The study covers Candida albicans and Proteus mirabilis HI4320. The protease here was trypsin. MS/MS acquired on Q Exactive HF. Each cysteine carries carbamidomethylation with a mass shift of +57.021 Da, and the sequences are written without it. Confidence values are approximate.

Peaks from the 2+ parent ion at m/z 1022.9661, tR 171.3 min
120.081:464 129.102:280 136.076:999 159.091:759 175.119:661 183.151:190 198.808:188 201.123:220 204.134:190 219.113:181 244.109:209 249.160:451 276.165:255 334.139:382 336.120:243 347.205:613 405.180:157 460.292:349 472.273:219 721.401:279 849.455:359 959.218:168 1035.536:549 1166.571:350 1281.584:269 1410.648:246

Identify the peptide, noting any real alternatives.
IYDGWEDMWQNFIATR [99%]

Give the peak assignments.
175.119 (y1), 276.165 (y2), 347.205 (y3), 460.292 (y4), 721.401 (y6), 849.455 (y7), 1035.536 (y8), 1166.571 (y9), 1281.584 (y10), 1410.648 (y11), 249.160 (a2), 244.109 (internal GW), 336.120 (internal YDG), 120.081 (imm F), 136.076 (imm Y), 159.091 (imm W)